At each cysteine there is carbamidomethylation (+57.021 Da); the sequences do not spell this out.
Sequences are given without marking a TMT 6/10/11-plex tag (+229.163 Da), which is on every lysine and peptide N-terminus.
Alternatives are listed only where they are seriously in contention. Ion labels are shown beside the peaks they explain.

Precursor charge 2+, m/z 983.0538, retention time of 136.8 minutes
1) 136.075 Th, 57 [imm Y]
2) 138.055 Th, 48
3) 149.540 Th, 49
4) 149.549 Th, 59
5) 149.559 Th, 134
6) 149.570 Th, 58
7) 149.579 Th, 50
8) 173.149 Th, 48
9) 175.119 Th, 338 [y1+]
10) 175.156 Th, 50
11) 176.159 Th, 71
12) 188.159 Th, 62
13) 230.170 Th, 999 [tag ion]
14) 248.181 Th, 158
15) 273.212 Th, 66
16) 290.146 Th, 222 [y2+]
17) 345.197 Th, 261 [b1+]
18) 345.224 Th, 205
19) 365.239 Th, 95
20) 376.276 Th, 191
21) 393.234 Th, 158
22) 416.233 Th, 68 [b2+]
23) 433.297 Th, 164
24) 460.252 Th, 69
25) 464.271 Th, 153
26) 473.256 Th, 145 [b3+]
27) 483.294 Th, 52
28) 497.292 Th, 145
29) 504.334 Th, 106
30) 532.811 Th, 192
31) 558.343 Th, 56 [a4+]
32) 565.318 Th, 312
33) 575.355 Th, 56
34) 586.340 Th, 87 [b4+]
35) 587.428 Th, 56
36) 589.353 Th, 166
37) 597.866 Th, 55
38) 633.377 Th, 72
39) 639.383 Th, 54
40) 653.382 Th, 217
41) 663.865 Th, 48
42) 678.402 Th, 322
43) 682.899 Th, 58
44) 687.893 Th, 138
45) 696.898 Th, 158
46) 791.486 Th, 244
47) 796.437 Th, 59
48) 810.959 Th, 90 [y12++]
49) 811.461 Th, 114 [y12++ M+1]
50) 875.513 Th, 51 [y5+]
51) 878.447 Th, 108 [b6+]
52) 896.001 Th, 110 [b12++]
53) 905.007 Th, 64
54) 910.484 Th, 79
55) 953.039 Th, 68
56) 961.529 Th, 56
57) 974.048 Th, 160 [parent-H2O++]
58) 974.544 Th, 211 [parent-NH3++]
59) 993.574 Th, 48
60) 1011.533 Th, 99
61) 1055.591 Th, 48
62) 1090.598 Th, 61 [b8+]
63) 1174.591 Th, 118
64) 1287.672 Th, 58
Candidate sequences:
1. DAGIYEVILKDDR (high)
PTMs: only the fixed ones
Molecular formula: C82[13C]8H147N19[15N]2O27
Intensity explained: 38%
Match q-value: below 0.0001
Another precursor seems to contribute: YATLIYTNYEAGK (2+, m/z 983.04): y1+ 376.276, y2+ 433.297, b2+ 464.271, y3+ 504.334, b3+ 565.318, y4+ 633.377, b4+ 678.402, b5+ 791.486, y5+ 796.437, y6+ 910.484, y7+ 1011.533, b7+ 1055.591, y8+ 1174.591, y9+ 1287.672

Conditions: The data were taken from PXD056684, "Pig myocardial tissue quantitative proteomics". Sample species: Sus scrofa domesticus. Sample details: strain: Large White; material: myocardial tissue. The proteins were cleaved with trypsin. The instrument was Orbitrap Fusion, and the fragmentation method was HCD.